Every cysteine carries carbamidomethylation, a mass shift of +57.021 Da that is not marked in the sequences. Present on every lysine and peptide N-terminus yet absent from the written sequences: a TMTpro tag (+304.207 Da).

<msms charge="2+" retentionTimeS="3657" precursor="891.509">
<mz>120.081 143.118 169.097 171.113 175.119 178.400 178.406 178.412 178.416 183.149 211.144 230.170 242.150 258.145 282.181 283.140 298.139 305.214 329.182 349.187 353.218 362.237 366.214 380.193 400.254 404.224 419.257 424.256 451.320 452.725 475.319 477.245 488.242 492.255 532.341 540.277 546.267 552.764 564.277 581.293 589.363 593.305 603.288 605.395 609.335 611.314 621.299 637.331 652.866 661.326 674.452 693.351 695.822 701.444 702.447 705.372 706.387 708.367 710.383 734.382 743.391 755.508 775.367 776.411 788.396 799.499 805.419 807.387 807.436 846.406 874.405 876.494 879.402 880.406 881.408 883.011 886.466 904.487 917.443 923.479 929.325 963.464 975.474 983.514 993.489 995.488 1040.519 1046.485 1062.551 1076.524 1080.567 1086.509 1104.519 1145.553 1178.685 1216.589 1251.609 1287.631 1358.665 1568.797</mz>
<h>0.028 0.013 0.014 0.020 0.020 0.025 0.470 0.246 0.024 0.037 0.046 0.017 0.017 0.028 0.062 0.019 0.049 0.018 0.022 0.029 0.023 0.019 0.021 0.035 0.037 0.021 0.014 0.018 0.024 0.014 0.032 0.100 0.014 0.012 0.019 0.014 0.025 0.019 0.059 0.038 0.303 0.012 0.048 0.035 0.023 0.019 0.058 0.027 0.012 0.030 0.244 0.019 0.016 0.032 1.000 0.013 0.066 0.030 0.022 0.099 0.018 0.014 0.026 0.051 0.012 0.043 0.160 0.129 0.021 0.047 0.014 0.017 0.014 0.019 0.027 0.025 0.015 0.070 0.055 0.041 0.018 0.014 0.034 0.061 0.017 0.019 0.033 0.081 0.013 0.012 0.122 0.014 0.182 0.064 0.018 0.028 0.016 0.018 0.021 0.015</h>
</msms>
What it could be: {"GLGGIPPPGQSGLAVAS": "99%"}
Molecular formula: C73[13C]7H133N19[15N]2O24
Explained intensity: 41%
Bond coverage: 8 of 16
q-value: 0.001
Source protein: Attractin (ATRN, O75882)
Protein positions: 1378-1394
Species: Homo sapiens
Specificity: one end was not made by the enzyme
Assigned peaks: 702.447 b5, 589.363 b4, 674.452 a5, 1080.567 y12, 477.245 int PPPGQ, 983.514 y11, 564.277 int PPPGQS, 799.499 b6, 380.193 int PPGQ, 475.319 b2, 349.187 int PPPG, 258.145 y3-H2O, 329.182 y4-H2O, 532.341 b3, 283.140 int PGQ, 362.237 b1, 1178.685 b10, 305.214 cleaved tag, 242.150 int GLA, 886.466 y10, 540.277 int PGQSGL, 1062.551 y12-H2O

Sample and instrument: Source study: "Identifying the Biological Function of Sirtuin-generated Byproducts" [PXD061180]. Derived from Homo sapiens. Experimental condition: strain: HCT116; material: cell lysate; extract: soluble fraction after 48-58 °C heat gradient; multiplexed treatments: water control, O-acetyl-ADP-ribose, ADP-ribose, nicotinamide, NAD, AMP (1 mM each). Proteins were digested with trypsin. Instrument and fragmentation method: Orbitrap Fusion Lumos, HCD.